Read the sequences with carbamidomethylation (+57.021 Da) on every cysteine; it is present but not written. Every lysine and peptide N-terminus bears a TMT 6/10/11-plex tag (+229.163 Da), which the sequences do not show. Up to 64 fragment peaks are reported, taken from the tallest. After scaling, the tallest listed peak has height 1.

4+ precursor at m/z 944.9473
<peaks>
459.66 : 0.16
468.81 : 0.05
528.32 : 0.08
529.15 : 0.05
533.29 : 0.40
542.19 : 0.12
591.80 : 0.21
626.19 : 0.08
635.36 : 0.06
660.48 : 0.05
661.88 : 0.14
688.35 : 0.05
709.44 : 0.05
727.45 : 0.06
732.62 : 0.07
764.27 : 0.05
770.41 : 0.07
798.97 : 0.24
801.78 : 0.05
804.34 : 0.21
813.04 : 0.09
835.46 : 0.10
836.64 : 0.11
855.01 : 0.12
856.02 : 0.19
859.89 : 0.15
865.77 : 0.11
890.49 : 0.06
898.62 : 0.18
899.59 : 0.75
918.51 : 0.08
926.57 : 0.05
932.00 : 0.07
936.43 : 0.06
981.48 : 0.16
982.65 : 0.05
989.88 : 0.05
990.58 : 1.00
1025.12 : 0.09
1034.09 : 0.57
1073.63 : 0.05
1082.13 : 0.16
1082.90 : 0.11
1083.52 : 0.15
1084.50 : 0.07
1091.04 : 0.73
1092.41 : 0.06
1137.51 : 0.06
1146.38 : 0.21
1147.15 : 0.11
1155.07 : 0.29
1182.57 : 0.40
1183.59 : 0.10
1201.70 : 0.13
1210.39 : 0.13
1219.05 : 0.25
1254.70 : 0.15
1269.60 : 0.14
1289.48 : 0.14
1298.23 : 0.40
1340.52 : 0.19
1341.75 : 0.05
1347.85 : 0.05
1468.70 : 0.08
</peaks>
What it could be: {"GAGLCFTFVSAQQNSPSSTGSGNTEHSCSSQK": "99%"}
Mods: only the fixed ones
Calculated monoisotopic mass: 3775.7572 Da
Share of listed intensity explained: 72%
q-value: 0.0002
Source protein: Serine/threonine-protein kinase tousled-like 2 (TLK2, Q86UE8)
Taxon: Homo sapiens
Stretches of unproven order: G1-L4, P16-S18, G20-K32
Assigned peaks: 804.34 (y13^2), 855.01 (y14^2), 990.58 (y17^2), 1034.09 (y18^2), 1091.04 (y19^2), 1155.07 (y20^2), 1219.05 (y21^2), 813.04 (y21^3), 1254.70 (y22^2), 836.64 (y22^3), 1298.23 (y23^2), 865.77 (y23^3), 1347.85 (y24^2), 528.32 (b4), 688.35 (b5), 835.46 (b6), 936.43 (b7), 1083.52 (b8), 542.19 (b8^2), 1182.57 (b9), 591.80 (b9^2), 1269.60 (b10), 1340.52 (b11), 1468.70 (b12), 798.97 (b13^2), 856.02 (b14^2), 899.59 (b15^2), 1082.13 (y19-18^2), 918.51 (b7-18), 898.62 (y15^2 or y24^3), 981.48 (y17-18^2 or y26^3), 1084.50 (b8 isotope), 1183.59 (b9 isotope)

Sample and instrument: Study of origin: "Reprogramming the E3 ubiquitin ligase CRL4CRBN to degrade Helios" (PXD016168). Source species: Homo sapiens. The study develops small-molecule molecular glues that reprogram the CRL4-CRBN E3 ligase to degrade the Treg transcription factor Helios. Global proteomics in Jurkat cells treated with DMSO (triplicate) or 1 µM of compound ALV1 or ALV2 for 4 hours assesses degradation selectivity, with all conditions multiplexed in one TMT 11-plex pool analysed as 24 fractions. Proteolysis: trypsin. Setup: Orbitrap Fusion Lumos, CID. Fragment masses are of low resolution, good to about 0.5 m/z.